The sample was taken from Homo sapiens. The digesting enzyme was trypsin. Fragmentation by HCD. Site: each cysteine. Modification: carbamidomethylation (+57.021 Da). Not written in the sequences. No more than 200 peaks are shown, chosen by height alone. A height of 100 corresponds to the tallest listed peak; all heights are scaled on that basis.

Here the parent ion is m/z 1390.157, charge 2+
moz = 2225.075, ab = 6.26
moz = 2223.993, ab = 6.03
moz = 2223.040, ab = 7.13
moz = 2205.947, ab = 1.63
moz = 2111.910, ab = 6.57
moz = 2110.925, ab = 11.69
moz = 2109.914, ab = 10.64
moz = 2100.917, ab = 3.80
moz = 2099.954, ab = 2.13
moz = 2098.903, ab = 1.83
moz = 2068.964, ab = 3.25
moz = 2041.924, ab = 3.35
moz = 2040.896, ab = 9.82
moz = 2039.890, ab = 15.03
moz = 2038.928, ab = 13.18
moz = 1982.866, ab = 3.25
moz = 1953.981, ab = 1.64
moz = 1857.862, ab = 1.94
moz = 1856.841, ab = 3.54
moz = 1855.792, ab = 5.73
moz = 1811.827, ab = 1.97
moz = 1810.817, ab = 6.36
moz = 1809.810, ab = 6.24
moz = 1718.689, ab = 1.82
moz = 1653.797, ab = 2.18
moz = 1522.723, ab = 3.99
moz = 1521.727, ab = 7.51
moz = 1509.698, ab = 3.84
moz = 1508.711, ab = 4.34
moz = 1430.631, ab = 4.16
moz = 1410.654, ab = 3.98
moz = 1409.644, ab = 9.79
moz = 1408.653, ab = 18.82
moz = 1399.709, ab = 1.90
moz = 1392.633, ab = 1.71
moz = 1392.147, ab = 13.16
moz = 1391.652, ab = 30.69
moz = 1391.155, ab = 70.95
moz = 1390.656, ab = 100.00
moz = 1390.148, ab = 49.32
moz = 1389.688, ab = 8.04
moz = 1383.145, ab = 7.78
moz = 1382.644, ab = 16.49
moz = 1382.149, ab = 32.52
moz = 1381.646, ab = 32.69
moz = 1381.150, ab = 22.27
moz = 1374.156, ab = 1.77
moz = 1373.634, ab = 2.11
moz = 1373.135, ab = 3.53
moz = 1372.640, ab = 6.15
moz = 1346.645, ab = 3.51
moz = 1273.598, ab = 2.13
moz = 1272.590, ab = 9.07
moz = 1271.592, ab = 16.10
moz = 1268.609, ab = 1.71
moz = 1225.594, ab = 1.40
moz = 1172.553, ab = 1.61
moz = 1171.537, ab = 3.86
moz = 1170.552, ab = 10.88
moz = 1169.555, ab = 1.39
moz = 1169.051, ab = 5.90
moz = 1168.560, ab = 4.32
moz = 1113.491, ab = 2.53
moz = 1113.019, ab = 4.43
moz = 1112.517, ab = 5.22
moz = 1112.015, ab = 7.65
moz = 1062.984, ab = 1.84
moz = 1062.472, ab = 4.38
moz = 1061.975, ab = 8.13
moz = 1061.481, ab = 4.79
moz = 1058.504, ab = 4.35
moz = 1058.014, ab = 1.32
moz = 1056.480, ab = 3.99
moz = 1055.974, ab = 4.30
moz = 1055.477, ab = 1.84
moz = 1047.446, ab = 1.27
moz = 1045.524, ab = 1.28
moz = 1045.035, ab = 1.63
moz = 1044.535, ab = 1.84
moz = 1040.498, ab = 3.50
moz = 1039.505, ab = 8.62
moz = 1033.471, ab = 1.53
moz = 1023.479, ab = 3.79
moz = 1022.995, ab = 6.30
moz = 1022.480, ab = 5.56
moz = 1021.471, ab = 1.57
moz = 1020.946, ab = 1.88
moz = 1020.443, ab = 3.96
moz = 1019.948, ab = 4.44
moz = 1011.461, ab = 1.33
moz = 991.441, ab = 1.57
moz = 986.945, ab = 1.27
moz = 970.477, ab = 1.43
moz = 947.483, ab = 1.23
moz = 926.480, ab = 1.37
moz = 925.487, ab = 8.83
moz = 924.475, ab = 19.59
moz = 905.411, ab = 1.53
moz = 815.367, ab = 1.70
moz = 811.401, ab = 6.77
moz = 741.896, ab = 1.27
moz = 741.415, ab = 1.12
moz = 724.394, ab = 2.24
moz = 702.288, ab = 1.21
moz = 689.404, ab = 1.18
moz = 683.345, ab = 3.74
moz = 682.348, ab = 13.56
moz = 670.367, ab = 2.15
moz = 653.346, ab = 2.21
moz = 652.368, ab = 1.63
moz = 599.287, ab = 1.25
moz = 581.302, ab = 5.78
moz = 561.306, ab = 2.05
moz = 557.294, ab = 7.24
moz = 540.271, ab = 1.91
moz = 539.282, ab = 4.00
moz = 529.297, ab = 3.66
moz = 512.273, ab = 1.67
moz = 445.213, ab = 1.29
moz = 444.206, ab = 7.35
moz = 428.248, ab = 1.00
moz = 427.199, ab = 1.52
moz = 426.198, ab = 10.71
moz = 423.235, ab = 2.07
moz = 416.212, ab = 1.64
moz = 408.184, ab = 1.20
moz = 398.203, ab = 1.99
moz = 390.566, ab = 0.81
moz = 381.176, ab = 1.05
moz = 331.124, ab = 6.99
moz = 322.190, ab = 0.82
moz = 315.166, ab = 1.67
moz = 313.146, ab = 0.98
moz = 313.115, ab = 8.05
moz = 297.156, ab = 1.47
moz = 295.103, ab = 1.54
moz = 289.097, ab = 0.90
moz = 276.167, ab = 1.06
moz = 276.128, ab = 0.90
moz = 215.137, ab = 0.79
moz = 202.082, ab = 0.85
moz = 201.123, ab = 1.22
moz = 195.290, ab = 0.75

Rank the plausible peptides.
ENSLILAGGDCQLHTMDLETGTFTR
Conf.: 0.99
Other possibilities: none in contention

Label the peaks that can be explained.
SL internal	201.123
NS internal	202.082
y2	276.167
CQ internal	289.097
NSL-H2O internal	297.156
b3-H2O	313.115
NSL internal	315.166
b3	331.124
a4	416.212
y3	423.235
b4-H2O	426.198
b4-H2O+i	427.199
NSLI internal	428.248
b4	444.206
b4+i	445.213
a5	529.297
b5-H2O	539.282
b5-NH3	540.271
b5	557.294
y5	581.302
b6-H2O	652.368
b6-NH3	653.346
b6	670.367
y6	682.348
y6+i	683.345
b7-NH3	724.394
b7	741.415
y7	811.401
y15^2	905.411
y8	924.475
b10	970.477
y17^2	991.441
y18^2	1019.948
y18^2+i	1020.443
y18^2+2i	1020.946
y9-NH3	1022.480
y9-NH3+i	1023.479
y9	1039.505
y19^2	1055.477
y19^2+i	1055.974
y19^2+2i	1056.480
y20^2	1112.015
y20^2+i	1112.517
y20^2+2i	1113.019
b11-NH3	1113.491
y21^2	1168.560
y21^2+i	1169.051
y21^2+2i	1169.555
y10	1170.552
y23^2	1268.609
y11	1271.592
y11+i	1272.590
y11+2i	1273.598
p-H2O^2	1381.150
p-H2O^2+i	1381.646
p-H2O^2+2i	1382.149
p-H2O^2+3i	1382.644
p^2	1390.148
p^2+i	1390.656
p^2+2i	1391.155
p^2+3i	1391.652
y12	1408.653
b14	1508.711
y13	1521.727
y13+i	1522.723
y15	1809.810
y15+i	1810.817
y15+2i	1811.827
b17	1855.792
y18	2038.928
y19	2109.914
y19+i	2110.925
y20-NH3	2205.947
y20	2223.040